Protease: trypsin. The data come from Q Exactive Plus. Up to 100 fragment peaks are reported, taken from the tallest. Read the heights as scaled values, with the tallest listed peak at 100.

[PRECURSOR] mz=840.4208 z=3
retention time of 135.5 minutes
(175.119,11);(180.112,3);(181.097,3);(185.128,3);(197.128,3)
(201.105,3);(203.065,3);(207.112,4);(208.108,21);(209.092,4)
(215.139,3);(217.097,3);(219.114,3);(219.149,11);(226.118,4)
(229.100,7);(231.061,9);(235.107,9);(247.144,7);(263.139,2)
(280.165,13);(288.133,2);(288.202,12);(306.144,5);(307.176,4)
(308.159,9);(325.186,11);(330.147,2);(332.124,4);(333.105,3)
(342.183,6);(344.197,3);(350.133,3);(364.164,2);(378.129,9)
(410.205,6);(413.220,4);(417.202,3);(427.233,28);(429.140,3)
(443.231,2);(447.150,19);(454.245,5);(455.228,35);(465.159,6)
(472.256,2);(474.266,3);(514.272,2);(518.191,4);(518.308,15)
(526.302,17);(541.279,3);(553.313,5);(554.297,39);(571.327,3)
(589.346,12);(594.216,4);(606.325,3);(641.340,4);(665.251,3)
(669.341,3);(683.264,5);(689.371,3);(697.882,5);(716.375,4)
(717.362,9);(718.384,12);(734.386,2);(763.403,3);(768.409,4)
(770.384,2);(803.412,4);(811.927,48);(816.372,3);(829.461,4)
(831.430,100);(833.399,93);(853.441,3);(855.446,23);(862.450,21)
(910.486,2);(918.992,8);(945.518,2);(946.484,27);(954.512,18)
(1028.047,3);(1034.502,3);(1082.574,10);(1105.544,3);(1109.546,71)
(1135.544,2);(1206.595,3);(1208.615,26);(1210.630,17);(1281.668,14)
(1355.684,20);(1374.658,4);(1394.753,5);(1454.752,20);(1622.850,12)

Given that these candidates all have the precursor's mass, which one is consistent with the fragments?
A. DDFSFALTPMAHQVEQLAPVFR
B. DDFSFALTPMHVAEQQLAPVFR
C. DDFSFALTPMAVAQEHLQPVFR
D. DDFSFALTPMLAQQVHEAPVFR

Which one? D, DDFSFALTPMLAQQVHEAPVFR. Tally of matched b and y ions: 16 for A, 16 for B, 15 for C and 22 for D.

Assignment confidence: 0.99
Marked peaks: [(811.927, "y14++"), (855.446, "y7"), (862.450, "y15++"), (447.150, "b4-H2O"), (954.512, "y8"), (1210.630, "y10"), (518.308, "y4"), (1281.668, "y11"), (589.346, "y5"), (1622.850, "y14"), (718.384, "y6"), (175.119, "y1"), (1082.574, "y9"), (378.129, "b3"), (231.061, "b2"), (918.992, "y16++"), (342.183, "int. PML"), (465.159, "b4"), (683.264, "b6"), (697.882, "y12++"), (1394.753, "y12"), (306.144, "int. SFA"), (641.340, "y11++"), (594.216, "b5-H2O"), (413.220, "int. PMLA"), (803.412, "y14-NH3++"), (344.197, "int. PVF"), (763.403, "y13++"), (350.133, "a3"), (669.341, "int. PMLAQQ"), (1028.047, "y18++"), (541.279, "int. PMLAQ"), (665.251, "b6-H2O"), (689.371, "y12-NH3++"), (203.065, "a2"), (853.441, "y15-H2O++"), (330.147, "int. TPM"), (443.231, "int. LTPM"), (288.133, "int. SFA-H2O"), (910.486, "y16-NH3++")]
Further peaks fit a co-eluting peptide: QPVFVYIPMMGELR, charge 2, m/z 840.44; its peaks: b2 226.118, y2 288.202, b3 325.186, b4 472.256, y4 474.266, b5 571.327, b6 734.386, y7 833.399, y8 946.484, y9 1109.546, y10 1208.615, y11 1355.684, y12 1454.752